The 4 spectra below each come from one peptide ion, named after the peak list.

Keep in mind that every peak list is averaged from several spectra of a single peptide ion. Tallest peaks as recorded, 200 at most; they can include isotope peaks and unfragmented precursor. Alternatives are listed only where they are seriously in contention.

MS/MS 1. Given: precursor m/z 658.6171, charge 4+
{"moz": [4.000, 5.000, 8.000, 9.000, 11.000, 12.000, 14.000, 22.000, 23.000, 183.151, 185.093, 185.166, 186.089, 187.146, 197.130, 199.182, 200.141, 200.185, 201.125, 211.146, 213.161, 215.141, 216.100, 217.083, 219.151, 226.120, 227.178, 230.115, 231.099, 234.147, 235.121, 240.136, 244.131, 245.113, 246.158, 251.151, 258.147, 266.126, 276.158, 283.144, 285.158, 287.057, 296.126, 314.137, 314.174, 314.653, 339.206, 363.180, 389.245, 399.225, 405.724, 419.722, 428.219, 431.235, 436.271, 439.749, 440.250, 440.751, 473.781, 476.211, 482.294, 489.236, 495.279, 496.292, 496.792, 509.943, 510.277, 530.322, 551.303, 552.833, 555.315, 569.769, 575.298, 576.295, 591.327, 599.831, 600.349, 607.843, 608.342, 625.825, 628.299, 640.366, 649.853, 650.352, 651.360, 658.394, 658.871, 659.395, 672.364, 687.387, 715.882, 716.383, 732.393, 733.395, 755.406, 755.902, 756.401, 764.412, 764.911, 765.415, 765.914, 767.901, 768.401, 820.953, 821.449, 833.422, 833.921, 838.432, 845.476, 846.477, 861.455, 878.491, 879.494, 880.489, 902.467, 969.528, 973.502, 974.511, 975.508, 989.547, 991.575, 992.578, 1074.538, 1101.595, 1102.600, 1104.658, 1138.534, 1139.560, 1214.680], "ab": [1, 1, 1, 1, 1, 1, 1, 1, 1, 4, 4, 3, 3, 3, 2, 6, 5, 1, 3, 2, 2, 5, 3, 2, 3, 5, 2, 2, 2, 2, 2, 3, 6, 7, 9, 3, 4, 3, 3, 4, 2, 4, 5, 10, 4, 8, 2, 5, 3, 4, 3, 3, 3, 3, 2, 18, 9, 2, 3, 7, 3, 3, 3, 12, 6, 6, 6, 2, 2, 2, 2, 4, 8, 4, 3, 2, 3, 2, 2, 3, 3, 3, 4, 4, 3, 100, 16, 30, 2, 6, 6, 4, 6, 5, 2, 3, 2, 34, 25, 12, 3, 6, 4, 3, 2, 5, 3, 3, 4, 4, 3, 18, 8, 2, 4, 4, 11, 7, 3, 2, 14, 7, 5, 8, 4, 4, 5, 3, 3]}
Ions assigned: int LP-CO at 183.151, int PS at 185.093, int AN at 186.089, int LL-CO at 199.182, int KA at 200.141, int LL-CO 13C at 200.185, int SI at 201.125, int LP at 211.146, int AGS at 216.100, int SE at 217.083, int LL at 227.178, int HI at 251.151, y2-H2O at 258.147, y2 at 276.158, int PSE-H2O at 296.126, int PSE at 314.137, y3 at 389.245, int VGEL at 399.225, b9-NH3++ at 431.235, b4 at 436.271, b9++ at 439.749, b9++ 13C at 440.250, b9++ 13C2 at 440.751, b10++ at 496.292, b10++ 13C at 496.792, y14+++ at 509.943, y14+++ 13C at 510.277, y10++ at 551.303, b11++ at 552.833, int PSEIK at 555.315, y11++ at 607.843, y11++ 13C at 608.342, y12++ at 672.364, y13++ at 715.882, y13++ 13C at 716.383, y14-H2O++ at 755.406, y14-NH3++ at 755.902, y14-NH3++ 13C at 756.401, y14++ at 764.412, y14++ 13C at 764.911, y14++ 13C2 at 765.415, y14++ 13C3 at 765.914, y15++ at 820.953, y15++ 13C at 821.449, b9-NH3 at 861.455, b9 at 878.491, b9 13C at 879.494, b9 13C2 at 880.489, y8 at 902.467, y9 at 973.502, y9 13C at 974.511, y9 13C2 at 975.508, b10 at 991.575, b10 13C at 992.578, y10 at 1101.595, y10 13C at 1102.600, b11 at 1104.658, y11 at 1214.680
Top candidate: KGHIAGSINLLPSEIKANNVGELEK [secure]

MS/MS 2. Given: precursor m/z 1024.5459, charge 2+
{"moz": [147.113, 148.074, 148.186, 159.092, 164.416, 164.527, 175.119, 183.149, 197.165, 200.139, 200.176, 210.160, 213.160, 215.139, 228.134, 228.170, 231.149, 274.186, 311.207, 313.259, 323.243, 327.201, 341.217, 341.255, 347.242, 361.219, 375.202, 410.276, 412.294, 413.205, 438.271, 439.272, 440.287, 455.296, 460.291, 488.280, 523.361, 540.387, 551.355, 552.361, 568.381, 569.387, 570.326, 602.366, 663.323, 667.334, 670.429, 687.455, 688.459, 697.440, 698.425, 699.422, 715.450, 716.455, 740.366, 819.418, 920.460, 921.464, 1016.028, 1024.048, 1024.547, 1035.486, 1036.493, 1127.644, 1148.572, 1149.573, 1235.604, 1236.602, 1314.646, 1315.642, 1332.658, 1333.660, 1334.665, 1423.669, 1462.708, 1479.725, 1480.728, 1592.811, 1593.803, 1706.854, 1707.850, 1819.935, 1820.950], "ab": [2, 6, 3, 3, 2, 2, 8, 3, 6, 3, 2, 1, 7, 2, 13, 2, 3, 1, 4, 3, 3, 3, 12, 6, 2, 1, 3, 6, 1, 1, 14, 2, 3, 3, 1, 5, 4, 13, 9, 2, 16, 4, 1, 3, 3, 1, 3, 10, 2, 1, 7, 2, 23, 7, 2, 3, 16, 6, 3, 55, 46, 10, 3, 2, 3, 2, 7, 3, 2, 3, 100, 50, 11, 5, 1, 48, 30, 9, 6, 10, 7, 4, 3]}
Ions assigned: y1 at 175.119, a2 at 200.176, b2-H2O at 210.160, int VL at 213.160, b2 at 228.170, y2 at 274.186, a3 at 313.259, b3-H2O at 323.243, b3 at 341.255, y3 at 361.219, int PSID at 413.205, b4-H2O at 438.271, b4-H2O 13C at 439.272, b5-H2O at 551.355, b5-H2O 13C at 552.361, y6 at 663.323, b6-H2O at 698.425, b6-H2O 13C at 699.422, y14++ at 740.366, y8 at 819.418, y9 at 920.460, y9 13C at 921.464, precursor-NH3++ at 1016.028, precursor++ at 1024.547, y10 at 1035.486, y10 13C at 1036.493, y11 at 1148.572, y11 13C at 1149.573, y12 at 1235.604, y12 13C at 1236.602, y13-H2O at 1314.646, y13-NH3 at 1315.642, y13 at 1332.658, y13 13C at 1333.660, y13 13C2 at 1334.665, y14-NH3 at 1462.708, y14 at 1479.725, y14 13C at 1480.728, y15 at 1592.811, y15 13C at 1593.803
Top candidate: KVLN(+0.98)IFPSIDTGVC(+57.02)AASVR [secure]

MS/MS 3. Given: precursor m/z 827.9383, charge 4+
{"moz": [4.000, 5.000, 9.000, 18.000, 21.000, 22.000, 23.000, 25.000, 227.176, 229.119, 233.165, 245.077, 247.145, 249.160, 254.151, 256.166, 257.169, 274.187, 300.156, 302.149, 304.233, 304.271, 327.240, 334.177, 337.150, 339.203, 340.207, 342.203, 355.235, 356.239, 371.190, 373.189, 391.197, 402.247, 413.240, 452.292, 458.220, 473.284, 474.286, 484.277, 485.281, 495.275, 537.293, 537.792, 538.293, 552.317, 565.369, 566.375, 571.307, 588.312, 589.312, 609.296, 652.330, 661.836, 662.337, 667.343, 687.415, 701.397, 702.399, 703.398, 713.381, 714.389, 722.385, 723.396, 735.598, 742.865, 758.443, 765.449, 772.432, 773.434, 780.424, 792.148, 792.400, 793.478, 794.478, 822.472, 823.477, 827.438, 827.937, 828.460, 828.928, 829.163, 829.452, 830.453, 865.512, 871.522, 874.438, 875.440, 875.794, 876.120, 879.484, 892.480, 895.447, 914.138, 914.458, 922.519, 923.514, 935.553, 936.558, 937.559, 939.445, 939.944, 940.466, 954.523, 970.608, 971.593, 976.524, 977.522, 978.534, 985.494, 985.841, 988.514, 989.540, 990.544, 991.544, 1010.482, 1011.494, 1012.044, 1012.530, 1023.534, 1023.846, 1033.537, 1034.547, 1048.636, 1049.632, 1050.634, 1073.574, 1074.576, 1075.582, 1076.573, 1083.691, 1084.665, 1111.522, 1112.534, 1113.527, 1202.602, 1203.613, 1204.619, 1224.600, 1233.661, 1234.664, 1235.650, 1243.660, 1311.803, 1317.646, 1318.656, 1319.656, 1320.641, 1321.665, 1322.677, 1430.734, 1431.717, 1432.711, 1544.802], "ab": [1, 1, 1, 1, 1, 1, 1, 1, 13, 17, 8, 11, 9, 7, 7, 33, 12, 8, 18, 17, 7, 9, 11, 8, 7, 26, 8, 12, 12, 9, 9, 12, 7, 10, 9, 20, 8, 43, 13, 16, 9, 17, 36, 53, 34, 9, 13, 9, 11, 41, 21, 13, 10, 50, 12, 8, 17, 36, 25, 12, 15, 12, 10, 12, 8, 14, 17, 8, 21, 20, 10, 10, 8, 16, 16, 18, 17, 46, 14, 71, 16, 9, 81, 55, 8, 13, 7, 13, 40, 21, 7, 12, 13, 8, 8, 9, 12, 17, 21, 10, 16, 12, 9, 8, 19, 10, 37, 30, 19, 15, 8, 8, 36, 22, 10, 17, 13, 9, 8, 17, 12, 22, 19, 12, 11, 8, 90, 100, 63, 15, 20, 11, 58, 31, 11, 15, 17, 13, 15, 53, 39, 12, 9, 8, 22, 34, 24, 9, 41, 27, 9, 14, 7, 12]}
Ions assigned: b2 at 229.119, b3 at 300.156, b4 at 413.240, b5 at 484.277, b5 13C at 485.281, y9++ at 495.275, y5 at 609.296, y6 at 722.385, precursor++++ at 827.937, y8 at 892.480, y9 at 989.540, y9 13C at 990.544, y9 13C2 at 991.544, b10 at 1033.537, b10 13C at 1034.547, y11 at 1233.661, y11 13C at 1234.664, y11 13C2 at 1235.650
Top candidate: LDALANQHGIPLVIDN(+0.98)AYGVPFPGIIFSEAR [probable]

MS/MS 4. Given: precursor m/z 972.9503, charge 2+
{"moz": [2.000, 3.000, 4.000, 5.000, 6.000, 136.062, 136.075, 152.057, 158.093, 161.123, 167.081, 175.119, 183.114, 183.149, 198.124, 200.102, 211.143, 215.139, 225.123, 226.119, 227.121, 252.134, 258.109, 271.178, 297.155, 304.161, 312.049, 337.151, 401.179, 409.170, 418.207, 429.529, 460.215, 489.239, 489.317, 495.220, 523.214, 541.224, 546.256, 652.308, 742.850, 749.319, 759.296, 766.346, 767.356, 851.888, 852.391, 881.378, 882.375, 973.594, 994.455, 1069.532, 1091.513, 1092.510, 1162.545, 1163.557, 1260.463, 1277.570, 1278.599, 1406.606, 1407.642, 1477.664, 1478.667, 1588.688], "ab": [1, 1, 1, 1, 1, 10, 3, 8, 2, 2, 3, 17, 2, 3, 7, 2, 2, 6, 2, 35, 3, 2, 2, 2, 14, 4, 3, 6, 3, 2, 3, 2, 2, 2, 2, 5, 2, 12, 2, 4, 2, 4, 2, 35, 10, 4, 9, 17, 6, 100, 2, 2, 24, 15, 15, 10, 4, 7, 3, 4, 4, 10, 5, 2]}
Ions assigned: immonium Y at 136.075, y1-NH3 at 158.093, y1 at 175.119, int PL-CO at 183.149, int PQ-CO at 198.124, int QA at 200.102, int PL at 211.143, a2 at 215.139, b2-H2O at 225.123, int PQ at 226.119, int PQ 13C at 227.121, int PQA at 297.155, y2 at 304.161, y3-NH3 at 401.179, y3 at 418.207, y4 at 489.239, int PQAED at 541.224, y9++ at 546.256, y5 at 652.308, y6-NH3 at 749.319, y6 at 766.346, y6 13C at 767.356, y15++ at 851.888, y7 at 881.378, y7 13C at 882.375, y8 at 994.455, y9 at 1091.513, y9 13C at 1092.510, y10 at 1162.545, y10 13C at 1163.557, y11 at 1277.570, y12 at 1406.606, y13 at 1477.664, y13 13C at 1478.667, y14-NH3 at 1588.688
Top candidate: LEPQAEDAPLN(+0.98)NYANER [secure]

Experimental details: The sample originates from Escherichia coli. Fragmentation mode: HCD.